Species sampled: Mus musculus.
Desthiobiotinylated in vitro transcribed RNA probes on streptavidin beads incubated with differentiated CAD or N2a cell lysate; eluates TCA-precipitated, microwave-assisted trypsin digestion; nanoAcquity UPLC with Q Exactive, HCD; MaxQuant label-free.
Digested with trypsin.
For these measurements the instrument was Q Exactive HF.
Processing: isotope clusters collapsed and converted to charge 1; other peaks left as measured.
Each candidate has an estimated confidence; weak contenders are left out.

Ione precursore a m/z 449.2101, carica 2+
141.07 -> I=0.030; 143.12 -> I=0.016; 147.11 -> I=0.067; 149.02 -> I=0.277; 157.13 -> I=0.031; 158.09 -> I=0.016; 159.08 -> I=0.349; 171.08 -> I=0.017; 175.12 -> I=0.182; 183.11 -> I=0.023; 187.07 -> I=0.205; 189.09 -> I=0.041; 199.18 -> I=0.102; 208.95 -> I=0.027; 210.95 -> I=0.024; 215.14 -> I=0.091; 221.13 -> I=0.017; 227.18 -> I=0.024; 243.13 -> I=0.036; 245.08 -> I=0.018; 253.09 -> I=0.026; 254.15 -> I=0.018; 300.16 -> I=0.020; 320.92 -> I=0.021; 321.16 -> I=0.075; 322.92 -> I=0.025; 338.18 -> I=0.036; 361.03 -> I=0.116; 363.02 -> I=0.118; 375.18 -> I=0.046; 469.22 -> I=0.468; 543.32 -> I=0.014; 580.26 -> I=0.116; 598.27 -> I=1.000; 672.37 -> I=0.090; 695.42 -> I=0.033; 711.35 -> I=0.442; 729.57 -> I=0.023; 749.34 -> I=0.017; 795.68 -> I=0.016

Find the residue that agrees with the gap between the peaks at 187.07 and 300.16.
Spacing 113.09 -> leucine or isoleucine (L/I), residue mass 113.08.

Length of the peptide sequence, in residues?
7 residues.

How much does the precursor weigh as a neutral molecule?
896.406 Da, i.e. (m/z − 1.00728) × 2.

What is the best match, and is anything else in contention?
* DALEMYR (confidence 99%)

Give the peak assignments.
158.09 is y1-NH3 | 159.08 is a2 | 175.12 is y1 | 187.07 is b2 | 215.14 is int LE-CO | 243.13 is int LE | 300.16 is b3 | 321.16 is y2-NH3 | 338.18 is y2 | 469.22 is y3 | 580.26 is y4-H2O | 598.27 is y4 | 711.35 is y5

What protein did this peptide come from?
Diacylglycerol kinase iota (Dgki, D3YWQ0), residues 411 to 417.

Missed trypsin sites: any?
No missed sites.

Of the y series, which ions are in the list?
y1, y2, y3, y4 and y5.